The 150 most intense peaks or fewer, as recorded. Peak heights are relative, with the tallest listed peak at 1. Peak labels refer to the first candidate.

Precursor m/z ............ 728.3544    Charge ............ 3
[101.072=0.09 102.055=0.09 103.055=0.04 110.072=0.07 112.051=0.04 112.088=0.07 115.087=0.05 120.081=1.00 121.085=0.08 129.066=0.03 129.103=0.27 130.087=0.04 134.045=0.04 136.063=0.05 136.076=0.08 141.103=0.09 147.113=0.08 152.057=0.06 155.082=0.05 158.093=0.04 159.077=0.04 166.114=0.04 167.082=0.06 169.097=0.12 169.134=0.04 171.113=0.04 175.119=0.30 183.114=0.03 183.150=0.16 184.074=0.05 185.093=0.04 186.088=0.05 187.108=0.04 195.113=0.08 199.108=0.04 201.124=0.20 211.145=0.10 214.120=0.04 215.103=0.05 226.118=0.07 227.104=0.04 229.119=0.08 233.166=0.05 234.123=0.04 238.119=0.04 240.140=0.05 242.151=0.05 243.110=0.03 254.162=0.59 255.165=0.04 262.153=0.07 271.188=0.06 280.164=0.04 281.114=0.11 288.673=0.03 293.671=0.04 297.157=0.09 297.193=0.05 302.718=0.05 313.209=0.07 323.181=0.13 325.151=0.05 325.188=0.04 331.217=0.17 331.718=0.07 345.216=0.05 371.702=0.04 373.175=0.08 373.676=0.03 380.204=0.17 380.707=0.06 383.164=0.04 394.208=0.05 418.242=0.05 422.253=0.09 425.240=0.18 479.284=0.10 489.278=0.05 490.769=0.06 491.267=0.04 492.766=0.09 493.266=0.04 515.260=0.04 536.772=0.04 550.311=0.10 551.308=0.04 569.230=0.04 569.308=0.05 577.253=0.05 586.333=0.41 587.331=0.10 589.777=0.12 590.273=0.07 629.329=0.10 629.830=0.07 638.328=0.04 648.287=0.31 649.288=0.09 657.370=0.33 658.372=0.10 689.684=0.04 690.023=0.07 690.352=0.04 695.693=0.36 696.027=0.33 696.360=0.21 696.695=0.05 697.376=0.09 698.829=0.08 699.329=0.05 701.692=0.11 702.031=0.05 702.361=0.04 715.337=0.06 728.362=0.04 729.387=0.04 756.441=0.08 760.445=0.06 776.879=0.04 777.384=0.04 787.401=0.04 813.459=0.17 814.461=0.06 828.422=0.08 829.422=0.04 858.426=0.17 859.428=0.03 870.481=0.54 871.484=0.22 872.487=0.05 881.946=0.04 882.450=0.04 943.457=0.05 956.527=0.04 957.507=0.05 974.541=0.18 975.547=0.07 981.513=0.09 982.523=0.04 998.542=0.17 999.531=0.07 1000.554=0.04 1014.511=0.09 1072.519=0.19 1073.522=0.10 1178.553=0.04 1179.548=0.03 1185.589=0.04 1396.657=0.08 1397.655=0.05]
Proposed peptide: no reliable match
Precursor neutral mass: 2182.041 Da

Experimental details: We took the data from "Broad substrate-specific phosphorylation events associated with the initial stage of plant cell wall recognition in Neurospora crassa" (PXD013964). The analysed material came from Neurospora crassa. Sample details: strain: FGSC 2489; genotype: wild type; medium: Vogel's salts, pre-grown on 2% sucrose; treatment: D-galacturonic acid + L-rhamnose; dose: 1 mM each; time: 2 minute; extract: IMAC phosphopeptide enrichment. Peptides were generated by digestion with trypsin. Spectra were acquired on Q Exactive.